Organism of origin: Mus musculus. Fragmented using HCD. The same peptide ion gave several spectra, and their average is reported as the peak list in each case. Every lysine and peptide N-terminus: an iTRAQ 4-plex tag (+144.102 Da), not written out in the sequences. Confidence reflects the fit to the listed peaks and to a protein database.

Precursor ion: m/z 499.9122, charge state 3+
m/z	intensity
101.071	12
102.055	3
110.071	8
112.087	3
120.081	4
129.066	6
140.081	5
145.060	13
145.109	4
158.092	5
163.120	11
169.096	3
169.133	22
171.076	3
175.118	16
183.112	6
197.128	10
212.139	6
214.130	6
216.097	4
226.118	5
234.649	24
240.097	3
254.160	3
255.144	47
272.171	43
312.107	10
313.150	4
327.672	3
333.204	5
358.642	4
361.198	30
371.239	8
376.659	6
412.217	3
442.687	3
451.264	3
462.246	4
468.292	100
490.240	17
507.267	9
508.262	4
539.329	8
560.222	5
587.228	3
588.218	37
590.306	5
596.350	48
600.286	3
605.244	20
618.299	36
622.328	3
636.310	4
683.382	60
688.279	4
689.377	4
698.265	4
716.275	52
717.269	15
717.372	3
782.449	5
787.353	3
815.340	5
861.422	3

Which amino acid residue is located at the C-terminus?
Arginine (R).

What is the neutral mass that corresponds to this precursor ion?
Taking the proton mass 1.00728 off the m/z and then multiplying by 3 gives 1496.715 Da.

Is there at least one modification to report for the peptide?
Yes. Present: phosphorylation on S1.

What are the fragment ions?
imm(Q) 101.071
imm(E) 102.055
imm(R-NH3) 112.087
imm(F) 120.081
internal GA 129.066
internal SG 145.060
intact tag 145.109
y1-NH3 158.092
internal AP 169.096
internal PV-CO 169.133
y1 175.118
internal PV 197.128
internal SGA 216.097
internal GAP 226.118
y4^2 234.649
y2-H2O 254.160
y2-NH3 255.144
y2 272.171
b1 312.107
internal SGAP 313.150
b2-H3PO4 361.198
y3 371.239
y4-NH3 451.264
y4 468.292
b3-H3PO4 490.240
y5 539.329
a3 560.222
b3 588.218
y6 596.350
b4-H3PO4 618.299
y7 683.382
a4 688.279
b4-H2O 698.265
b4 716.275
b4 13C 717.269
b5-H3PO4 717.372
y8 782.449
a5 787.353
b5 815.340
b7-H3PO4 861.422

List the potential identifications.
S[Phospho]FEQVSGAPVPR, firm, 99%

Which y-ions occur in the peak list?
y1, y2, y3, y4, y5, y6, y7 and y8.

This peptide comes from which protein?
Hyccin (Hycc1, Q6P9N1), residues 453 to 464.